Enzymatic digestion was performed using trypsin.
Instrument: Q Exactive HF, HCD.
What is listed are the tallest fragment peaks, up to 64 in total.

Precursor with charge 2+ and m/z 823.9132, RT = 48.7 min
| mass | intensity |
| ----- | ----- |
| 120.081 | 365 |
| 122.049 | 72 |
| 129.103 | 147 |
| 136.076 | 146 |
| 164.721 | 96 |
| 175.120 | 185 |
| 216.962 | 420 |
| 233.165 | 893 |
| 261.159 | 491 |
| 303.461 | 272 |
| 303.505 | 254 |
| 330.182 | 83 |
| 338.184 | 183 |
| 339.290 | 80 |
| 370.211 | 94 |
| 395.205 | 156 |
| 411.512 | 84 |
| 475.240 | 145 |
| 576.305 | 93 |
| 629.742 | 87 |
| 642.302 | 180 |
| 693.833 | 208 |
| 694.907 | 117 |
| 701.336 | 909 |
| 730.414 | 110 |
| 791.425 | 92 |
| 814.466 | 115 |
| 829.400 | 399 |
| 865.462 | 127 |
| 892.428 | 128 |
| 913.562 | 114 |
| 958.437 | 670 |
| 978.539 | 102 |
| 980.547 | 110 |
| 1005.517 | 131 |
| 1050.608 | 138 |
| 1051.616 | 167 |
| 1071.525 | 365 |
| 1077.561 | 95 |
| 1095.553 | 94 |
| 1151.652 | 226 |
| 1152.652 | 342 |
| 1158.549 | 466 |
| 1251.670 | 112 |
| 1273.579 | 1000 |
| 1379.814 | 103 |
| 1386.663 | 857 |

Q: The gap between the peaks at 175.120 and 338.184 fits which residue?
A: gap=163.064; residue=tyrosine (Y); residue mass=163.063

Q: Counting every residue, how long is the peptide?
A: 13 residues.

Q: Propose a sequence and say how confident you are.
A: FIIDSLEQPEHYR
Confidence in the match: firm
Alternative assignments: nothing close

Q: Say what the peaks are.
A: 120.08 = imm F, 136.08 = imm Y, 175.12 = y1, 233.17 = a2, 261.16 = b2, 338.18 = y2, 475.24 = y3, 576.31 = b5, 693.83 = y11++, 701.34 = y5, 829.40 = y6, 958.44 = y7, 1071.53 = y8, 1158.55 = y9, 1273.58 = y10, 1386.66 = y11

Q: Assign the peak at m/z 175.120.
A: m/z 175.120 is labelled y1, which refers to the last residue (R), charge 1+.